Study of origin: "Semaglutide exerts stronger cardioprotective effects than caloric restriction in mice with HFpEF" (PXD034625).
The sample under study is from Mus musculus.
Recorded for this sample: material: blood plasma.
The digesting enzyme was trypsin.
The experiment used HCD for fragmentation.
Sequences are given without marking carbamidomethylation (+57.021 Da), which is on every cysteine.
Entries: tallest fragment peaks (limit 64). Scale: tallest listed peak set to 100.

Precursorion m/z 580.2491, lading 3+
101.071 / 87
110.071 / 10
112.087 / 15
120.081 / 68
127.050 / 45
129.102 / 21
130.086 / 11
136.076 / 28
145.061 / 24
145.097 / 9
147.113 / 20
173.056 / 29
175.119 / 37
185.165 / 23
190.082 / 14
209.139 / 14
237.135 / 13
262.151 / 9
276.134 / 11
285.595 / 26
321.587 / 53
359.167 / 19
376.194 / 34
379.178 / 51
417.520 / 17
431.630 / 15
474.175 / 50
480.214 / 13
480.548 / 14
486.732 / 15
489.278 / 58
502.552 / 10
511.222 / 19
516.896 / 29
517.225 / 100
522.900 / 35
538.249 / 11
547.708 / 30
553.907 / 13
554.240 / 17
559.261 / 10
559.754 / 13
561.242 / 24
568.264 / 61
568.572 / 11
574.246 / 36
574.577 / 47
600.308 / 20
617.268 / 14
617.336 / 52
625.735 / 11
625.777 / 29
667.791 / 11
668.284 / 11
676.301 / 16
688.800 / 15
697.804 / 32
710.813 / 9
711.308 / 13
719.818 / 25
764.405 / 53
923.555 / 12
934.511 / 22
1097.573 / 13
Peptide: GDQSTDYGIFQINSR plus a calcium ion in place of two protons (+37.947 Da), site not determined (good, 90%)
Peak assignments:
101.071 / 87 = Q immonium
110.071 / 10 = ?
112.087 / 15 = R-NH3 immonium
120.081 / 68 = F immonium
127.050 / 45 = ?
129.102 / 21 = ?
130.086 / 11 = ?
136.076 / 28 = Y immonium
145.061 / 24 = a2
145.097 / 9 = ?
147.113 / 20 = ?
173.056 / 29 = b2
175.119 / 37 = y1
185.165 / 23 = ?
190.082 / 14 = ?
209.139 / 14 = ?
237.135 / 13 = ?
262.151 / 9 = y2
276.134 / 11 = ?
285.595 / 26 = ?
321.587 / 53 = ?
359.167 / 19 = y3-NH3
376.194 / 34 = y3
379.178 / 51 = ?
417.520 / 17 = ?
431.630 / 15 = ?
474.175 / 50 = ?
480.214 / 13 = y12³⁺
480.548 / 14 = y12³⁺ isotope
486.732 / 15 = ?
489.278 / 58 = y4
502.552 / 10 = ?
511.222 / 19 = ?
516.896 / 29 = ?
517.225 / 100 = ?
522.900 / 35 = y13³⁺
538.249 / 11 = ?
547.708 / 30 = ?
553.907 / 13 = ?
554.240 / 17 = ?
559.261 / 10 = ?
559.754 / 13 = ?
561.242 / 24 = y14³⁺
568.264 / 61 = ?
568.572 / 11 = ?
574.246 / 36 = parent-H2O³⁺
574.577 / 47 = parent-NH3³⁺
600.308 / 20 = y5-NH3
617.268 / 14 = y10-NH3²⁺
617.336 / 52 = y5
625.735 / 11 = ?
625.777 / 29 = y10²⁺
667.791 / 11 = y11-NH3²⁺
668.284 / 11 = ?
676.301 / 16 = y11²⁺
688.800 / 15 = ?
697.804 / 32 = ?
710.813 / 9 = y12-H2O²⁺
711.308 / 13 = y12-NH3²⁺
719.818 / 25 = y12²⁺
764.405 / 53 = y6
923.555 / 12 = ?
934.511 / 22 = y8
1097.573 / 13 = y9